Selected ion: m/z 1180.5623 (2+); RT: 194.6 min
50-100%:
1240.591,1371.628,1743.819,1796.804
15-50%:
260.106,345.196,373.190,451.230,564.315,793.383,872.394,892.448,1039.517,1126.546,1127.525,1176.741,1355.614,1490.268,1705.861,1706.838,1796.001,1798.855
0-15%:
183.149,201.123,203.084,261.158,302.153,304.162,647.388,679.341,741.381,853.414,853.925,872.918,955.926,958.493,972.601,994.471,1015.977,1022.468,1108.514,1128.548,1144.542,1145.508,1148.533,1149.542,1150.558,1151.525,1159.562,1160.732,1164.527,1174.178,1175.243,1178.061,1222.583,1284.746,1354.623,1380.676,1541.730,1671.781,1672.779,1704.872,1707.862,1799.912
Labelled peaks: [(304.16, "y2"), (451.23, "y3"), (564.32, "y4"), (679.34, "y5"), (793.38, "y6"), (892.45, "y7"), (1039.52, "y8"), (1126.55, "y9"), (1240.59, "y10"), (1371.63, "y11"), (1541.73, "y13"), (1672.78, "y14"), (1743.82, "y15"), (1796.80, "b17"), (1222.58, "y10-H2O"), (1354.62, "y11-NH3"), (201.12, "int IS"), (203.08, "int AM"), (260.11, "int AMG"), (261.16, "int IF"), (302.15, "int MGI"), (373.19, "int AMGI")]
Assignment: (carb)-TGISSKAMGIMNSFVNDIFER [0.98]
PTMs: carbamylation on the N-terminus
Theoretical neutral mass: 2359.1301 Da
Precursor mass error: -8.5 ppm
Neutral mass: 2359.110 Da

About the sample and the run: The sample originates from Homo sapiens. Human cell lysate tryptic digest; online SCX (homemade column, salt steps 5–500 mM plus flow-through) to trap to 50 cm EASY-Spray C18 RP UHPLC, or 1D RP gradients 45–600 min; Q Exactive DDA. Experimental condition: material: cell lysate tryptic digest; method: 1D RP UHPLC-MS/MS, 240 min gradient. Fragmented by HCD.